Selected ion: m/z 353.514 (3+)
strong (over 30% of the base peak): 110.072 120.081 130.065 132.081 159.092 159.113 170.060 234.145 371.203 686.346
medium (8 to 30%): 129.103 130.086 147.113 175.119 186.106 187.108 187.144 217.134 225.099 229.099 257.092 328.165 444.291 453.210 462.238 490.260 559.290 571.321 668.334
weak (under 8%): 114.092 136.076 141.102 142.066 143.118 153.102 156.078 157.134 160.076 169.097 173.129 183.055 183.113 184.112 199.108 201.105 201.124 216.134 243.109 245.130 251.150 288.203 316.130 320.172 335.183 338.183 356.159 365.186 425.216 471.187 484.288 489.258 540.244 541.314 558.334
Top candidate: WSVDSIHSK
P(correct): 0.99
Lower-ranked matches: none close
Formula: C47H71N13O15
Calculated monoisotopic mass: 1057.5193 Da
Matched intensity: 36%
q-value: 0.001
Neutral mass: 1057.520 Da
Annotated peaks: imm(H) = 110.072, y1-H2O = 129.103, y1-NH3 = 130.086, y1 = 147.113, imm(W) = 159.092, y3^2 = 186.106, y2-H2O = 216.134, y2 = 234.145, int(SIH-H2O) = 320.172, int(SIH) = 338.183, y3 = 371.203, int(SIHS) = 425.216, int(DSIH) = 453.210, y4 = 484.288, y5 = 571.321, y6-H2O = 668.334, y6 = 686.346

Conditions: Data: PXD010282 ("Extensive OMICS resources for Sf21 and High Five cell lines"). Species listed for the study: Spodoptera frugiperda and Trichoplusia ni. The sample: strain: Sf21; material: cells; extract: tryptic peptides, high pH reversed-phase prefractionated; method: MaxQuant Andromeda peak list, HCD FTMS. Proteins were digested with trypsin. Note that fragments of known charge are reported as if singly charged.